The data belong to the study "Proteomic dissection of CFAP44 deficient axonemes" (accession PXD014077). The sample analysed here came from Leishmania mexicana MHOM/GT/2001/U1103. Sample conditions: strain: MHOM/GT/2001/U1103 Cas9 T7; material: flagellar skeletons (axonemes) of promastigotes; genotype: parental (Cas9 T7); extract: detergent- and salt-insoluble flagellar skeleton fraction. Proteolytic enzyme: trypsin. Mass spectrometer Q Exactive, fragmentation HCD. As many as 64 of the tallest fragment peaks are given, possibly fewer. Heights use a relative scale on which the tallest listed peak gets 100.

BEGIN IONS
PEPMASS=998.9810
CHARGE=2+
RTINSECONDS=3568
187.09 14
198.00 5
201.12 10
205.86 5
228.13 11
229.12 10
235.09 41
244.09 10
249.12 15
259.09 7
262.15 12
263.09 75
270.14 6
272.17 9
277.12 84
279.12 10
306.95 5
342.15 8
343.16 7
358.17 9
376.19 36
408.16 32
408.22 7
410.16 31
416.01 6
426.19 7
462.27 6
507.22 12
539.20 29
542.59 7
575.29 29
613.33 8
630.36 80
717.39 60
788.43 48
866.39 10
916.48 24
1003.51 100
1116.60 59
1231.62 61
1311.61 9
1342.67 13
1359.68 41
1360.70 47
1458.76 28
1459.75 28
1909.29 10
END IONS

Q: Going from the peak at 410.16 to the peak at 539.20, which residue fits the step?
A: A residue mass of 129.04, that of glutamate (E), matches the observed gap of 129.04.

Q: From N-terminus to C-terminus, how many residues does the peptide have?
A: Its length is 18 residues.

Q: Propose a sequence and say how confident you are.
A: MMFEVQDLSQASPATVSR
Match confidence: 99%

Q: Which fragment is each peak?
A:
1003.51	y10
277.12	internal FE
630.36	y6
263.09	b2
1231.62	y12
717.39	y7
1116.60	y11
788.43	y8
235.09	a2
1359.68	y13
376.19	internal FEV
408.16	internal MFE
410.16	b3
539.20	b4
1458.76	y14
916.48	y9
249.12	internal FE-CO
507.22	internal MFEV
262.15	y2
228.13	internal VQ
279.12	internal MF
244.09	internal QD
229.12	internal EV
201.12	internal LS
358.17	internal FEV-H2O
613.33	y6-NH3
343.16	internal VQD
462.27	y4
270.14	internal PAT

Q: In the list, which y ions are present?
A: y2, y4, y6, y7, y8, y9, y10, y11, y12, y13 and y14.